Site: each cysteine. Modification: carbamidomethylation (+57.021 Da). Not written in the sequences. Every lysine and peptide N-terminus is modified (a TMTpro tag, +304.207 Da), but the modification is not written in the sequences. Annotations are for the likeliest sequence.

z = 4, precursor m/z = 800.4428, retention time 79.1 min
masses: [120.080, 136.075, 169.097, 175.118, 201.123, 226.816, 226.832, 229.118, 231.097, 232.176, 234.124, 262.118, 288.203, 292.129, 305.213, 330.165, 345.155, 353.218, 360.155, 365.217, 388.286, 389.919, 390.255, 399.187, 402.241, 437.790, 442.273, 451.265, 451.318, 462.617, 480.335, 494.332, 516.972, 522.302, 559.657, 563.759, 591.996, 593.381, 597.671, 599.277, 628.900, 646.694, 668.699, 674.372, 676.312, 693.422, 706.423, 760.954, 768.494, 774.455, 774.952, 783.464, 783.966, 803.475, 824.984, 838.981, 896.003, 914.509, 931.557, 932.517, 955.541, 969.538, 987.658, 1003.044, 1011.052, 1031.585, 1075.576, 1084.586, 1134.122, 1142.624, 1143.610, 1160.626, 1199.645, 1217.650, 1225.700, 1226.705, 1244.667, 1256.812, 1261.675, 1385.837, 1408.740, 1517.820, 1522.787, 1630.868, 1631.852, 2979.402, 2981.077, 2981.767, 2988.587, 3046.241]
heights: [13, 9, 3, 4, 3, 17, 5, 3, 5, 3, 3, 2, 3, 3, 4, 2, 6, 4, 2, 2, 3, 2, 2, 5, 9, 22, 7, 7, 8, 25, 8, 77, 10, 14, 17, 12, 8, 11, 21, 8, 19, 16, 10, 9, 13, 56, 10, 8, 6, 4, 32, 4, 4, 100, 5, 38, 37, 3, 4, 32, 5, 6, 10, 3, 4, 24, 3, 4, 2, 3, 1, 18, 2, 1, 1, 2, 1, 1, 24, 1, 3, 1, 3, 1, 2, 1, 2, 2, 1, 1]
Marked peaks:
ion	m/z
y1	175.118
y2	288.203
y3	451.265
y4	522.302
y6	706.423
y7	803.475
y7++	402.241
y8	932.517
y9	1031.585
y10	1160.626
y11	1261.675
y12	1408.740
y13	1522.787
b1	442.273
b2++	437.790
b3	987.658
b3++	494.332
b5++	593.381
b6++	628.900
b7	1385.837
b7++	693.422
b7+++	462.617
b8++	774.952
b8+++	516.972
b9++	838.981
b9+++	559.657
b10++	896.003
b10+++	597.671
b11++	969.538
b11+++	646.694
b13++	1084.586
b14++	1134.122
y8-H2O	914.509
y10-H2O	1142.624
y10-NH3	1143.610
b12-H2O++	1011.052
b13-H2O++	1075.576
internal PA	169.097
internal EV-CO	201.123
internal EV	229.118
internal TE	231.097
internal NF-CO	234.124
internal NF	262.118
internal YQ	292.129
internal TEV	330.165
internal PALA	353.218
internal PTAE	399.187
immonium F	120.080
immonium Y	136.075
tag ion	305.213
Candidates, best first: {"HKIPTAEYQNFTEVEPALAYLR": "99%"}
PTMs: only the fixed ones; Chemical formula: C135[13C]14H230N32[15N]4O41; Explained intensity: 80%; Cleavages seen: 19 of 21; Measured neutral mass: 3197.742 Da

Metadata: Proteins were proteolysed with trypsin. Instrument = Orbitrap Fusion Lumos.